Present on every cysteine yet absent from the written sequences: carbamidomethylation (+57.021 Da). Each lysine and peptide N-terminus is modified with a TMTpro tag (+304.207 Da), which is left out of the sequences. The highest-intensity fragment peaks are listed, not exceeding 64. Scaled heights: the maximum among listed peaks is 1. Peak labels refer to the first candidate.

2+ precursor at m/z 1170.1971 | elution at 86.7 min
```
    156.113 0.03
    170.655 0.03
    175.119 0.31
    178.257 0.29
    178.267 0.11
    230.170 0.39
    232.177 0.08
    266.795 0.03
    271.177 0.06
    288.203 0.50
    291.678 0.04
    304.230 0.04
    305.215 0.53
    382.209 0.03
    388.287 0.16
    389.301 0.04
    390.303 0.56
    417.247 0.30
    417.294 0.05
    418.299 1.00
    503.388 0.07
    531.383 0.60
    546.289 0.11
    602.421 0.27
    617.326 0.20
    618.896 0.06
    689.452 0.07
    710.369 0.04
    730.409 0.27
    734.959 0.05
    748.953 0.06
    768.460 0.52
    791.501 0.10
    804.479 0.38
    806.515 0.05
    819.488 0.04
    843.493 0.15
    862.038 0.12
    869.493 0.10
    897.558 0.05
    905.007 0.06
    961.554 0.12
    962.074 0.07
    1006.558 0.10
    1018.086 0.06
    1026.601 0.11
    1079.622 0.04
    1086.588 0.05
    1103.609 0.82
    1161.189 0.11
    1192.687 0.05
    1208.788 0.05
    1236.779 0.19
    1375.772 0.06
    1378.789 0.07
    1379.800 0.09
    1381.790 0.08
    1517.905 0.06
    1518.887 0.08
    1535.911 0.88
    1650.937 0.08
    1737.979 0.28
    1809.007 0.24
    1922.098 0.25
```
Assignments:
- 418.299: b1
- 1535.911: y10
- 1103.609: y9
- 531.383: b2
- 390.303: a1
- 305.215: tag ion
- 768.460: y10^2
- 288.203: y2
- 804.479: b5
- 175.119: y1
- 417.247: y3
- 1737.979: y12
- 602.421: b3
- 730.409: y6
- 1922.098: y14
- 1809.007: y13
- 617.326: y5
- 1236.779: b6
- 843.493: y7
- 961.554: y14^2
- 862.038: b10^2
- 546.289: y4
- 1026.601: b13^2
- 1161.189: precursor-18^2
- 869.493: y12^2
- 1006.558: y8
- 1518.887: y10-17
- 1650.937: y11
- 503.388: a2
- 962.074: b12^2
- 689.452: b4
- 748.953: b8^2
- 905.007: y13^2
- 271.177: y2-17
- 1517.905: y10-18
- 1018.086: b13-17^2
- 897.558: b11^2
- 806.515: KPYI internal
- 1086.588: y9-17
- 1208.788: a6
Proposed peptide: ILASDKPYILAEELR [0.99]
Modifications: only the fixed ones
Calculated monoisotopic mass: 2338.3757 Da
Mass error: +1.7 ppm
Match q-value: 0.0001
Source protein: Alpha-actinin-2 (Actn2, Q9JI91)
Species: Mus musculus
Precursor neutral mass: 2338.380 Da
Order taken from the database: none

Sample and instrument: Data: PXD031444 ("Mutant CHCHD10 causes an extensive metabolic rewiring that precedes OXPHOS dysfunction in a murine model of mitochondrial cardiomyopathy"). The analysed material came from Mus musculus. The sample: material: heart. The sample was digested using trypsin. The instrument was Orbitrap Fusion Lumos, and the fragmentation method was HCD.